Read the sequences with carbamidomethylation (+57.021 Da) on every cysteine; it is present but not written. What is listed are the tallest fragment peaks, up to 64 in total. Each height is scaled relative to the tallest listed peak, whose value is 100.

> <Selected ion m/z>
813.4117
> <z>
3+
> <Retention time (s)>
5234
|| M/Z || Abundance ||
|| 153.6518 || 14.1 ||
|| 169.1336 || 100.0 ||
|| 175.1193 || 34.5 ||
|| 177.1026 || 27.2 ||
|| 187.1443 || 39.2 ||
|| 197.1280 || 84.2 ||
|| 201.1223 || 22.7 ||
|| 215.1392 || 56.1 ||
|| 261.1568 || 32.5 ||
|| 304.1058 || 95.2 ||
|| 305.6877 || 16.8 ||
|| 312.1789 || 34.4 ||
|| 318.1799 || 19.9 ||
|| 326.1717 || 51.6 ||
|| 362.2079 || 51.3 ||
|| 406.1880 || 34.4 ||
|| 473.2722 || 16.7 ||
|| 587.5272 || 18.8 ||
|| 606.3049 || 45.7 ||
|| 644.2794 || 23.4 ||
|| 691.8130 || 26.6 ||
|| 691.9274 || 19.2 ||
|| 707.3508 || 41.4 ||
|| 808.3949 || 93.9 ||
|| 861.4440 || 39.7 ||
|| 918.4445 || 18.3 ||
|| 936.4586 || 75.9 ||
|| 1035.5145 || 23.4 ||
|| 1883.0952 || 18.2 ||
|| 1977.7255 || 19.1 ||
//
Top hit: TLFLGVTDLQADEVQTTSLCAR (very likely)
Modified residues: only the fixed ones; Elemental formula: C104H172N28O37S; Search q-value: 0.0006; Neutral mass: 2437.213 Da
Assignments: 175.1193 = y1, 187.1443 = a2, 197.1280 = b2-H2O, 201.1223 = int VT, 215.1392 = b2, 318.1799 = int FLG, 362.2079 = b3, 406.1880 = y3, 606.3049 = y5, 707.3508 = y6, 808.3949 = y7, 918.4445 = y8-H2O, 936.4586 = y8

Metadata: The sample was prepared from Bos taurus. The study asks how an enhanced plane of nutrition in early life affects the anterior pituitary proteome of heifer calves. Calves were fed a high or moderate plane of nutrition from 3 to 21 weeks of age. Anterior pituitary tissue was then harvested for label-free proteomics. Sample conditions: material: anterior pituitary; time: 21 weeks of age. Enzyme: trypsin. The spectra come from Q Exactive HF, and fragmentation was by HCD.